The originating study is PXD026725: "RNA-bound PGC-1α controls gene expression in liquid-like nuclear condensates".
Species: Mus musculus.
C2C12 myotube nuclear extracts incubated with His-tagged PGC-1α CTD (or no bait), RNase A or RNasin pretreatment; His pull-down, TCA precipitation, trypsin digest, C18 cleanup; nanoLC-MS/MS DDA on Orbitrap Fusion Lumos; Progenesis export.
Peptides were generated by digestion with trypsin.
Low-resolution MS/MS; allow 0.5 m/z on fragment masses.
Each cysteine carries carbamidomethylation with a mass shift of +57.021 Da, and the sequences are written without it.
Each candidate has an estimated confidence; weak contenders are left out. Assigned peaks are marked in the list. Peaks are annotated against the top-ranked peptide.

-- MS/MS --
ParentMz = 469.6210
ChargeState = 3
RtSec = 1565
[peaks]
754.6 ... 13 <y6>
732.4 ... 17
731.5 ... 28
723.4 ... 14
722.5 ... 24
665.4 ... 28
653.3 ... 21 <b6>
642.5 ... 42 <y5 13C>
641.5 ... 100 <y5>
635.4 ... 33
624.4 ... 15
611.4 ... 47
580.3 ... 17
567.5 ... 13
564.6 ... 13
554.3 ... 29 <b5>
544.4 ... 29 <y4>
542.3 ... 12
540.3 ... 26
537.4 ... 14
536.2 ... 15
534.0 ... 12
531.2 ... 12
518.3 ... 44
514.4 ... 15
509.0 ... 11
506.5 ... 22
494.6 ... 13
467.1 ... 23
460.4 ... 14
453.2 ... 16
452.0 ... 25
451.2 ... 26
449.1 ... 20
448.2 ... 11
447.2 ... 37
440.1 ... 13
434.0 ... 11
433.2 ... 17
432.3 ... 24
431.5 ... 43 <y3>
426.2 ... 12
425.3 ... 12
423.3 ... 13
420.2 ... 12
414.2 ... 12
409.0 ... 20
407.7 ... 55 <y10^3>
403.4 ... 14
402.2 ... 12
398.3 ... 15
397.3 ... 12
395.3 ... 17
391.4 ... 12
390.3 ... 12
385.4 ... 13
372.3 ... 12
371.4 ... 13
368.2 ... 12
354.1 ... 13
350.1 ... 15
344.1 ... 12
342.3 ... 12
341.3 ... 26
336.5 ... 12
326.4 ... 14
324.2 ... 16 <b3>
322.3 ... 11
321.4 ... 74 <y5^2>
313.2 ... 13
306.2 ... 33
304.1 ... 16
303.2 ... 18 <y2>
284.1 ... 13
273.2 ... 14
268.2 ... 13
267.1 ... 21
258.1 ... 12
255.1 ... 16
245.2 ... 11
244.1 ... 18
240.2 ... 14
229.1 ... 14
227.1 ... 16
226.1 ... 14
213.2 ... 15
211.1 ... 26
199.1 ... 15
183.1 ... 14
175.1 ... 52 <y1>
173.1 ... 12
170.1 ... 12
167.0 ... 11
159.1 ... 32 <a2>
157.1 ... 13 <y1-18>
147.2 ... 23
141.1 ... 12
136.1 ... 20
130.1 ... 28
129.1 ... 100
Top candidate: SVHETVLPIKKR, probability 99%
Elemental formula: C63H111N19O17
Monoisotopic mass: 1405.8405 Da
Error: +0.5 ppm
Species: Mus musculus
Neutral mass: 1405.841 Da